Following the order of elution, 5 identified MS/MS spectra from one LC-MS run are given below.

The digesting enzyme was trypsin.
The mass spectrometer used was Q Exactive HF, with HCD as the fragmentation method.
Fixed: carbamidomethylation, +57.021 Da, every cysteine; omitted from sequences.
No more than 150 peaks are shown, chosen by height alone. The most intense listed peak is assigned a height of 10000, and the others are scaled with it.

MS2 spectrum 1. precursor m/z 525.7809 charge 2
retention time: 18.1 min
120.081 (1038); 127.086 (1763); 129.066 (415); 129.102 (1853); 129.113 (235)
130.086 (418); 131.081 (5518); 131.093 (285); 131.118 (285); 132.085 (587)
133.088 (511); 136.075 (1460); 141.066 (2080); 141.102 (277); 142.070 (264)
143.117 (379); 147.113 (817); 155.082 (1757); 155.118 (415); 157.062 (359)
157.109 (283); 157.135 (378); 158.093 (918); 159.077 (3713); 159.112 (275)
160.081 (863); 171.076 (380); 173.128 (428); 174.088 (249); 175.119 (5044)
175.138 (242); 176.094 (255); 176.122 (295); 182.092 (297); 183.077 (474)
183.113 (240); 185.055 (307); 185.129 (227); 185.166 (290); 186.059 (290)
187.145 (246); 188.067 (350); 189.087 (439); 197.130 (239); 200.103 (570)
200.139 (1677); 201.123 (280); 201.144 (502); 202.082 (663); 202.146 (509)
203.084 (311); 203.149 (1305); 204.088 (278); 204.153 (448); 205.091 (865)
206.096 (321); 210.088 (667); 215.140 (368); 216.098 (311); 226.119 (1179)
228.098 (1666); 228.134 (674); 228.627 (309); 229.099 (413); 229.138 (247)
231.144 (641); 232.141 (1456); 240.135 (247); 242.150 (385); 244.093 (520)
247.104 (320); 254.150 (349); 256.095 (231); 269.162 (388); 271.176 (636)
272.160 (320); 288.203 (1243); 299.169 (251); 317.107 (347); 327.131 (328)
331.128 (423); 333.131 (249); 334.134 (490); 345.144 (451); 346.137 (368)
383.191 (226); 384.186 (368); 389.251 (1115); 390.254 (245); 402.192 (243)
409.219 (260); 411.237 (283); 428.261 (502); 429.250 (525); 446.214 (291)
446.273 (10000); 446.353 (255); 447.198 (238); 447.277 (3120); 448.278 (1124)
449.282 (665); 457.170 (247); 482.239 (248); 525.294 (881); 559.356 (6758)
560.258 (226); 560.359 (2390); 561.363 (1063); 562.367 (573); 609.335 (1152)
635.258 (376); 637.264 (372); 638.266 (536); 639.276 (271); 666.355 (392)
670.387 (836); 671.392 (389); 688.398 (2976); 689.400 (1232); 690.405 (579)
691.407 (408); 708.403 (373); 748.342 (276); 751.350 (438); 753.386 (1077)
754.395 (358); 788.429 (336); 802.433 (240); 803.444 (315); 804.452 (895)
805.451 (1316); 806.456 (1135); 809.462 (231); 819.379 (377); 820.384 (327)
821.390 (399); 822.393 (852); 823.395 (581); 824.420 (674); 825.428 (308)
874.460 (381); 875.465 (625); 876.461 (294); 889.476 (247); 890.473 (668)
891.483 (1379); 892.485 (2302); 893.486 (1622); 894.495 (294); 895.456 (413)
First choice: GTSNELGTIR picked at isotope +3
Estimated confidence: 99%
PTMs: none
Formula: C42H74N14O17
Neutral mass: 1049.547 Da (M+3 peak)
Stretches of unproven order: G1-T2, S3-N4
Labelled peaks: y1 at 175.119, y2 at 288.203, y3 at 389.251, y4 at 446.273, y5 at 559.356, y6 at 688.398, y8 at 889.476, b2 at 159.077, y1-H2O at 157.109, y1-NH3 at 158.093, y2-NH3 at 271.176, y4-H2O at 428.261, y4-NH3 at 429.250, y6-H2O at 670.387, b2-H2O at 141.066, b3-H2O at 228.098, a2 at 131.081, TS-H2O internal at 171.076, SN-CO internal at 174.088, TI-CO internal at 187.145, TS internal at 189.087, TI-H2O internal at 197.130, SN internal at 202.082, TI internal at 215.140, NE-CO internal at 216.098, NE internal at 244.093, LGT-H2O internal at 254.150, LGT internal at 272.160, immonium R at 129.113, a2 M+1 at 132.085, b2-H2O M+1 at 142.070, b2 M+1 at 160.081, y1 M+1 at 176.122, b3-H2O M+1 at 229.099, y3 M+1 at 390.254, y4 M+1 at 447.277, y4 M+2 at 448.278, y4 M+3 at 449.282, y5 M+1 at 560.359, y5 M+2 at 561.363, y5 M+3 at 562.367, y6-H2O M+1 at 671.392, y6 M+1 at 689.400, y6 M+2 at 690.405, y6 M+3 at 691.407, y8 M+1 at 890.473, y8 M+2 at 891.483, y8 M+3 at 892.485

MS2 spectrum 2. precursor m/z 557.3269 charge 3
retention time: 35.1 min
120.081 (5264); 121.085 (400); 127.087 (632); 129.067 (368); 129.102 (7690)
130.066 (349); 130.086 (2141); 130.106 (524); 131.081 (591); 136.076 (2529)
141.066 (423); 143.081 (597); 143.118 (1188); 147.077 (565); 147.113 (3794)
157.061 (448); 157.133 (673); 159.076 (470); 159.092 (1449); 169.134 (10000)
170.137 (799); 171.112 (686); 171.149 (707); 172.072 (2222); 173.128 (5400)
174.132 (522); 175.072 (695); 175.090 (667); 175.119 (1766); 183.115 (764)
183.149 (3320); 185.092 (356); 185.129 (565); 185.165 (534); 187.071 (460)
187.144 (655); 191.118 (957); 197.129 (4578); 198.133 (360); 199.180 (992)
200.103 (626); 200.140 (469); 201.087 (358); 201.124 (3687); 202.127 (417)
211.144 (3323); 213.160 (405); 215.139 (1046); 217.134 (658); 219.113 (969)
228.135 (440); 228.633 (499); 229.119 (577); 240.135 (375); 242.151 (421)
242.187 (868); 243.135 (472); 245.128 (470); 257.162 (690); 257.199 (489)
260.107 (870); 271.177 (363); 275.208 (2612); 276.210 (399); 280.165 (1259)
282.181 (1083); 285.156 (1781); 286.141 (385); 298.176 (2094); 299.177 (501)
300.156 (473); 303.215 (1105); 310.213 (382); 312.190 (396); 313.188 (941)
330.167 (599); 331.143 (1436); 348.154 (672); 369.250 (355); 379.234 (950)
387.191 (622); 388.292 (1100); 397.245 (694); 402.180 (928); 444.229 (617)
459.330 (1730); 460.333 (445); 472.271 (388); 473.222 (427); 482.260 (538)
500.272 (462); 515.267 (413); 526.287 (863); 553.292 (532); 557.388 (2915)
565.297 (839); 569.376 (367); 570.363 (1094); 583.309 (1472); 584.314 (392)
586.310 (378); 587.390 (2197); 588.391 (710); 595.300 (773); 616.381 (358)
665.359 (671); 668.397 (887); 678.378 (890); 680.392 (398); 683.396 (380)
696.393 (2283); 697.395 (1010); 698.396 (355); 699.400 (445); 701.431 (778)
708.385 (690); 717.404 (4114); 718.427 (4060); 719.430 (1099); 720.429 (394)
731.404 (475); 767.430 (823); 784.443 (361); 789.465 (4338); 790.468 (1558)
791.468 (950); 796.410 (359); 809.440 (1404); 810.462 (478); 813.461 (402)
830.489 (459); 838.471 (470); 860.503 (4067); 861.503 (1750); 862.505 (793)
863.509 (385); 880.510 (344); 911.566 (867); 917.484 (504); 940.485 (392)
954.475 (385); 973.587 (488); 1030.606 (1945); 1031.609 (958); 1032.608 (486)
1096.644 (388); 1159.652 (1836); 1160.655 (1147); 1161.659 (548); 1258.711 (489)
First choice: IPVTVEGLAAMQALKK picked at isotope +1
Estimated confidence: 99%
PTMs: none
Formula: C75H133N19O21S
Neutral mass: 1668.959 Da (M+1 peak)
Stretches of unproven order: I1-P2
Labelled peaks: y1 at 147.113, y2 at 275.208, y3 at 388.292, y4 at 459.330, y5 at 587.390, y6 at 718.427, y7 at 789.465, y8 at 860.503, y9 at 973.587, y10 at 1030.606, y11 at 1159.652, y12 at 1258.711, y13²⁺ at 680.392, b2 at 211.144, b3 at 310.213, b7 at 696.393, b9 at 880.510, y1-H2O at 129.102, y1-NH3 at 130.086, y2-H2O at 257.199, y5-NH3 at 570.363, b7-H2O at 678.378, a2 at 183.149, a7 at 668.397, GLA internal at 242.151, PVT-H2O internal at 280.165, VEG internal at 286.141, PVT internal at 298.176, EGL internal at 300.156, QAL internal at 313.188, TVE internal at 330.167, AMQ internal at 331.143, PVTV internal at 397.245, AAMQ internal at 402.180, MQAL internal at 444.229, PVTVE internal at 526.287, PVTVEG internal at 583.309, y1-H2O M+1 at 130.106, y2 M+1 at 276.210, PVT internal M+1 at 299.177, y4 M+1 at 460.333, PVTVEG internal M+1 at 584.314, y5 M+1 at 588.391, b7 M+1 at 697.395, b7 M+2 at 698.396, y6 M+1 at 719.430, y6 M+2 at 720.429, y7 M+1 at 790.468, y7 M+2 at 791.468, y8 M+1 at 861.503, y8 M+2 at 862.505, y8 M+3 at 863.509, y10 M+1 at 1031.609, y10 M+2 at 1032.608, y11 M+1 at 1160.655, y11 M+2 at 1161.659

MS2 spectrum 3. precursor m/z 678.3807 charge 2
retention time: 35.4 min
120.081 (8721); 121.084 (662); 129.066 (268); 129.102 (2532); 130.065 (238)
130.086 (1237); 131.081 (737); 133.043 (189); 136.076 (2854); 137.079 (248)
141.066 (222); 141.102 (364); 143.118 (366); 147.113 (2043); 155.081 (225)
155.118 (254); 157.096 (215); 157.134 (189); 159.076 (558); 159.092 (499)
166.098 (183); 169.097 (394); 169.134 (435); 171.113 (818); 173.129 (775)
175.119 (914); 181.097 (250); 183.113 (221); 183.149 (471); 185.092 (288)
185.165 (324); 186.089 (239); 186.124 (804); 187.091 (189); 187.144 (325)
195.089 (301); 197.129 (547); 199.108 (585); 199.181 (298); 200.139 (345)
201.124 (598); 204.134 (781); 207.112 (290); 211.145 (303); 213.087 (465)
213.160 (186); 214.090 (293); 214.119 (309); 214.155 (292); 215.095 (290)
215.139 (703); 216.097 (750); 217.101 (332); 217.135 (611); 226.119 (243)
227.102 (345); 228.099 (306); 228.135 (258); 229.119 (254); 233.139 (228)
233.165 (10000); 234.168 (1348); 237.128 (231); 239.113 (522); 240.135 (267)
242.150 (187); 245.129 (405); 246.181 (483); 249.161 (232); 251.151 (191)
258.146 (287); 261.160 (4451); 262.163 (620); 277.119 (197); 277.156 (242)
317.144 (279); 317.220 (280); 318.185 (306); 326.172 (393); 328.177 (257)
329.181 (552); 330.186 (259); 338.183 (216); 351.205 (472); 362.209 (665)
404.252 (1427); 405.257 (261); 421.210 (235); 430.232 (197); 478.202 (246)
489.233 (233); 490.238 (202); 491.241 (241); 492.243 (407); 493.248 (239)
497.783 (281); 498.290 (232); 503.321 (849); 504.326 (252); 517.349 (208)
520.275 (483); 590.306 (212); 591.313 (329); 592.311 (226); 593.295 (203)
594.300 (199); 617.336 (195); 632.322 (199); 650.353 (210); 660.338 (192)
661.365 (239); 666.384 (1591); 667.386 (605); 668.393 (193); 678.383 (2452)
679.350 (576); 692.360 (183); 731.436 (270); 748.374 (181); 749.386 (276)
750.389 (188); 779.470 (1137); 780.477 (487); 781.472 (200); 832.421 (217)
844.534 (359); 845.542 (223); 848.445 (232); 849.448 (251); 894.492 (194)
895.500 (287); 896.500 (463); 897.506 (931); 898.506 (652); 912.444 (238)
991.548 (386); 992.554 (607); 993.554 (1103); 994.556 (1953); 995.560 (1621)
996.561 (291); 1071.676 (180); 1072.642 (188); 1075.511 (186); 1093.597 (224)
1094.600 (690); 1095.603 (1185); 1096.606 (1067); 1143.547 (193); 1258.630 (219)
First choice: FITPDIYVSAVK picked at isotope +3
Estimated confidence: 99%
PTMs: none
Formula: C65H101N13O18
Neutral mass: 1354.747 Da (M+3 peak)
Stretches of unproven order: F1-I2
Labelled peaks: y1 at 147.113, y2 at 246.181, y3 at 317.220, y4 at 404.252, y5 at 503.321, y6 at 666.384, y7 at 779.470, y8 at 894.492, y9 at 991.548, b2 at 261.160, b3 at 362.209, y1-H2O at 129.102, y1-NH3 at 130.086, b7-H2O at 832.421, a2 at 233.165, SA-CO internal at 131.081, SA-H2O internal at 141.066, AV-CO internal at 143.118, SA internal at 159.076, AV internal at 171.113, TP-H2O internal at 181.097, PD-CO internal at 185.092, IT-CO internal at 187.144, IT-H2O internal at 197.129, TP internal at 199.108, DI-CO internal at 201.124, PD internal at 213.087, IT internal at 215.139, DI internal at 229.119, VSA-H2O internal at 240.135, IY-CO internal at 249.161, VSA internal at 258.146, IY internal at 277.156, PDI internal at 326.172, YVSA internal at 421.210, PDIY internal at 489.233, immonium F at 120.081, immonium Y at 136.076, immonium F M+1 at 121.084, immonium Y M+1 at 137.079, a2 M+1 at 234.168, b2 M+1 at 262.163, y4 M+1 at 405.257, y5 M+1 at 504.326, y6 M+1 at 667.386, y6 M+2 at 668.393, y7 M+1 at 780.477, y8 M+1 at 895.500, y8 M+2 at 896.500, y8 M+3 at 897.506, y9 M+1 at 992.554, y9 M+2 at 993.554, y9 M+3 at 994.556

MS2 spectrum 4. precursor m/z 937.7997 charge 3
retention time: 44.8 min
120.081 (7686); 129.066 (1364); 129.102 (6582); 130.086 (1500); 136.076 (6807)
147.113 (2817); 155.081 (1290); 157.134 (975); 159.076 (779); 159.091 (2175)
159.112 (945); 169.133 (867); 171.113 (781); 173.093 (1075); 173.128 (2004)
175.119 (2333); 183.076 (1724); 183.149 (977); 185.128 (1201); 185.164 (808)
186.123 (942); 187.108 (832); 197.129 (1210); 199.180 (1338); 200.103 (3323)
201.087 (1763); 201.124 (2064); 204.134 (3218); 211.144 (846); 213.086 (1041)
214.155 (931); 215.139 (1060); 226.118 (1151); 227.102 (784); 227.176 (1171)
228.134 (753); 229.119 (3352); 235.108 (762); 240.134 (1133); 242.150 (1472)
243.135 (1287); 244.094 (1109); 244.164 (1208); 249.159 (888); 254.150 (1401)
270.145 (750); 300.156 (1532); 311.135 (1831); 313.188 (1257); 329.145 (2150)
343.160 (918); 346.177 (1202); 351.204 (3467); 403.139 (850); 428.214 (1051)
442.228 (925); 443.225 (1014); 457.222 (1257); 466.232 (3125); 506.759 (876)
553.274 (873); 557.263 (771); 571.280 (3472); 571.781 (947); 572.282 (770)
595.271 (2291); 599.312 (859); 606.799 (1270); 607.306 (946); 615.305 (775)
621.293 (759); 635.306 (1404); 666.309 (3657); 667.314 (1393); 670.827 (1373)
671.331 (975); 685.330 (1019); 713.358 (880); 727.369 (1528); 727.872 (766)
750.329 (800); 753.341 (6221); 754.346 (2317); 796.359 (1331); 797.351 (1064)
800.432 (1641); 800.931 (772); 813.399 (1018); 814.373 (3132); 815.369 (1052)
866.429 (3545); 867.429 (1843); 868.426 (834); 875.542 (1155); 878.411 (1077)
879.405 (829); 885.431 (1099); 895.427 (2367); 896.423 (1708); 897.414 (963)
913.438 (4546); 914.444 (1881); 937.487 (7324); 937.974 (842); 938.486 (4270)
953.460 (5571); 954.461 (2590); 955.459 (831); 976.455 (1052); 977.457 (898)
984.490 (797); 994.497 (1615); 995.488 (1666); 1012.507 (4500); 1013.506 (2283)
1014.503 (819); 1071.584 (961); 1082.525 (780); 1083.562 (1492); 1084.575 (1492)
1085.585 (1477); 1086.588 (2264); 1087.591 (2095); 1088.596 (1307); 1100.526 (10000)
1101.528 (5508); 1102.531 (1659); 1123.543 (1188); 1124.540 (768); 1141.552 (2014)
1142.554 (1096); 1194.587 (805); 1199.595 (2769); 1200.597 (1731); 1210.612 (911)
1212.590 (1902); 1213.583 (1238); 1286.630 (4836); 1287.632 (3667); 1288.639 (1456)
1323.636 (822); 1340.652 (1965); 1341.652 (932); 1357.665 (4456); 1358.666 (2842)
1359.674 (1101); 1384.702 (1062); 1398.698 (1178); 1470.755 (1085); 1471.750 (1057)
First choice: EANKQNEVVEAQLASVFSLSAEDFGK picked at isotope +1
Estimated confidence: 99%
PTMs: none
Formula: C122H192N32O44
Neutral mass: 2810.377 Da (M+1 peak)
Stretches of unproven order: E1-A2, N3-K4
Labelled peaks: y1 at 147.113, y2 at 204.134, y3 at 351.204, y4 at 466.232, y5 at 595.271, y6 at 666.309, y7 at 753.341, y8 at 866.429, y9 at 953.460, y10 at 1100.526, y11 at 1199.595, y12 at 1286.630, y13 at 1357.665, y14 at 1470.755, b2 at 201.087, b4 at 443.225, b5 at 571.280, b6 at 685.330, b7 at 814.373, b8 at 913.438, b8²⁺ at 457.222, b9 at 1012.507, b9²⁺ at 506.759, b10 at 1141.552, b11 at 1212.590, b11²⁺ at 606.799, b12 at 1340.652, b12²⁺ at 670.827, b13²⁺ at 727.369, y1-H2O at 129.102, y1-NH3 at 130.086, y2-H2O at 186.123, y2-NH3 at 187.108, y10-H2O at 1082.525, y12-NH3²⁺ at 635.306, b2-H2O at 183.076, b5-H2O at 553.274, b7-H2O at 796.359, b7-NH3 at 797.351, b8-H2O at 895.427, b9-H2O at 994.497, b9-NH3 at 995.488, b10-H2O at 1123.543, b11-H2O at 1194.587, a2 at 173.093, LA-CO internal at 157.134, AS internal at 159.076, SL-CO internal at 173.128, LA internal at 185.128, AQ internal at 200.103, SL internal at 201.124, QL-CO internal at 214.155, EV internal at 229.119, FS internal at 235.108, QL internal at 242.150, NE internal at 244.094, VEA internal at 300.156, EAQ-H2O internal at 311.135, AQL internal at 313.188, EAQ internal at 329.145, NEV internal at 343.160, VEAQ internal at 428.214, NEVV internal at 442.228, immonium F at 120.081, b5 M+1 at 572.282, b11²⁺ M+1 at 607.306, y6 M+1 at 667.314, b12²⁺ M+1 at 671.331, b13²⁺ M+1 at 727.872, y7 M+1 at 754.346, b7 M+1 at 815.369, y8 M+1 at 867.429, y8 M+2 at 868.426, b8-H2O M+1 at 896.423, b8 M+1 at 914.444, y9 M+1 at 954.461, y9 M+2 at 955.459, b9 M+1 at 1013.506, b9 M+2 at 1014.503, y10 M+1 at 1101.528, y10 M+2 at 1102.531, b10-H2O M+1 at 1124.540, b10 M+1 at 1142.554, y11 M+1 at 1200.597, b11 M+1 at 1213.583, y12 M+1 at 1287.632, y12 M+2 at 1288.639, b12 M+1 at 1341.652, y13 M+1 at 1358.666, y13 M+2 at 1359.674, y14 M+1 at 1471.750

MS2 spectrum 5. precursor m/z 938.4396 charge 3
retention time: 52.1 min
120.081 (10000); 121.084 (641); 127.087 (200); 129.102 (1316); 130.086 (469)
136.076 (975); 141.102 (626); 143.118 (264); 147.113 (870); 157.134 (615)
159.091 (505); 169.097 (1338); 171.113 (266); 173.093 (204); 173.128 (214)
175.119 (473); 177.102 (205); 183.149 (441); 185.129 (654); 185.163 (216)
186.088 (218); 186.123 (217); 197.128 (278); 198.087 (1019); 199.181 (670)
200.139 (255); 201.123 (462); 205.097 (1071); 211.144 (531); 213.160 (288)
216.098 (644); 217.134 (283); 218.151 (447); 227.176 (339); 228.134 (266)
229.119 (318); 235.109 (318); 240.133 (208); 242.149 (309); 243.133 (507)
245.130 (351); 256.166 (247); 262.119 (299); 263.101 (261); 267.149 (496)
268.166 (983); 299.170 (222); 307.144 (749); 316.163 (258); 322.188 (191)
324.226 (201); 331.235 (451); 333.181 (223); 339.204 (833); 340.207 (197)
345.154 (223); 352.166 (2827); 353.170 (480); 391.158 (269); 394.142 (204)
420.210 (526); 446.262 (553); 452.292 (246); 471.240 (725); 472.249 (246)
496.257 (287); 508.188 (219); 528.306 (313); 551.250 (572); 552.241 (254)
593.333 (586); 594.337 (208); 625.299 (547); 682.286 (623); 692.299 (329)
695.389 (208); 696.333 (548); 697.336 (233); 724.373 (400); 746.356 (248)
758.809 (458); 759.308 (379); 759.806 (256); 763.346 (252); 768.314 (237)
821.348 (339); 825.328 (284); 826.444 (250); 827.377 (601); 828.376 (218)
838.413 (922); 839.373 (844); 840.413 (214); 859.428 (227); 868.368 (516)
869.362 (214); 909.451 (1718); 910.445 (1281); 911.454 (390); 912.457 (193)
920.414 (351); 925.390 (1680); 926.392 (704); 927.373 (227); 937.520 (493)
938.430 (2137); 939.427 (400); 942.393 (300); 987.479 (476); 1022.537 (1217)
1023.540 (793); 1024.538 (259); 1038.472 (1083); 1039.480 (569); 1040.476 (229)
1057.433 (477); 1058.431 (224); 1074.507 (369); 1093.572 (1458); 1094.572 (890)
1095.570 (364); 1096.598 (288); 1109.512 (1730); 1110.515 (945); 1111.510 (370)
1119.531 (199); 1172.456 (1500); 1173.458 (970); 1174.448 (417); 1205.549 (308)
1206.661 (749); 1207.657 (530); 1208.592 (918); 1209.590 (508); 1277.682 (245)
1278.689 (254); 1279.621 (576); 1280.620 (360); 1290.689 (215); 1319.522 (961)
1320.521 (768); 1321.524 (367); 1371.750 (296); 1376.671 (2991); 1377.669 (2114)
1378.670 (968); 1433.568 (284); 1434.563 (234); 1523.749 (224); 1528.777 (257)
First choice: KGFYEAMDDDFNTALAIANMFDLAK picked at isotope +2
Estimated confidence: 99%
PTMs: none
Formula: C126H187N29O40S2
Neutral mass: 2812.297 Da (M+2 peak)
Stretches of unproven order: K1-G2, F3-Y4
Labelled peaks: y1 at 147.113, y2 at 218.151, y3 at 331.235, y4 at 446.262, y5 at 593.333, y6 at 724.373, y7 at 838.413, y8 at 909.451, y9 at 1022.537, y10 at 1093.572, y11 at 1206.661, y12 at 1277.682, b2 at 186.123, b4 at 496.257, b5 at 625.299, b6 at 696.333, b7 at 827.377, b9 at 1057.433, b10 at 1172.456, b11 at 1319.522, b12 at 1433.568, y1-H2O at 129.102, y1-NH3 at 130.086, y2-H2O at 200.139, y2-NH3 at 201.123, b2-NH3 at 169.097, b3-NH3 at 316.163, b13-H2O²⁺ at 758.809, AL-CO internal at 157.134, TA internal at 173.093, GF-CO internal at 177.102, AL internal at 185.129, AN internal at 186.088, NT-H2O internal at 198.087, GF internal at 205.097, NT internal at 216.098, DL internal at 229.119, DF-CO internal at 235.109, ALA internal at 256.166, FN internal at 262.119, DF internal at 263.101, IAN internal at 299.170, MFD internal at 394.142, NMFD internal at 508.188, immonium F at 120.081, immonium Y at 136.076, immonium F M+1 at 121.084, y5 M+1 at 594.337, b6 M+1 at 697.336, b13-H2O²⁺ M+1 at 759.308, b13-H2O²⁺ M+2 at 759.806, b7 M+1 at 828.376, y9 M+1 at 1023.540, y9 M+2 at 1024.538, b9 M+1 at 1058.431, y10 M+1 at 1094.572, y10 M+2 at 1095.570, b10 M+1 at 1173.458, y11 M+1 at 1207.657, y12 M+1 at 1278.689, b11 M+1 at 1320.521, b11 M+2 at 1321.524, b12 M+1 at 1434.563